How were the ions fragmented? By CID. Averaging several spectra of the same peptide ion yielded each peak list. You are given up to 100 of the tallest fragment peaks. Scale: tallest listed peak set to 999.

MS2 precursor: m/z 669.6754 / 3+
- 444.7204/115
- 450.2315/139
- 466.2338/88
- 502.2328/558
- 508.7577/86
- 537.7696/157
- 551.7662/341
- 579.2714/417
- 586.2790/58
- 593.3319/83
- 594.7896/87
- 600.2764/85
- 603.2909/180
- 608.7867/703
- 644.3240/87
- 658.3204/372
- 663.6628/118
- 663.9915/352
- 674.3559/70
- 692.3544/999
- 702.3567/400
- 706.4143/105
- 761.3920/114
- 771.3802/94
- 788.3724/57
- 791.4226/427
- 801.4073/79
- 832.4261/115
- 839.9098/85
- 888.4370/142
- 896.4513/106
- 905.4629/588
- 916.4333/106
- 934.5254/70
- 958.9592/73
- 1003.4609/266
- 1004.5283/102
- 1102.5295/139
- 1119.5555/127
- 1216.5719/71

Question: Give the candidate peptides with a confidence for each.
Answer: TNLHHVWDVNVIETAMK - 0.99

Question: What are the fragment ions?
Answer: 444.72 = b7++, 450.23 = y4+, 466.23 = b4+, 502.23 = b8++, 551.77 = b9++, 579.27 = y5+, 600.28 = b10-NH3++, 603.29 = b5+, 608.79 = b10++, 658.32 = b11++, 663.66 = prec-H2O+++, 663.99 = prec-NH3+++, 674.36 = a6+, 692.35 = y6+, 702.36 = b6+, 771.38 = y13++, 791.42 = y7+, 839.91 = y14++, 888.44 = b7+, 896.45 = y15++, 905.46 = y8+, 1003.46 = b8+, 1004.53 = y9+, 1102.53 = b9+, 1119.56 = y10+, 1216.57 = b10+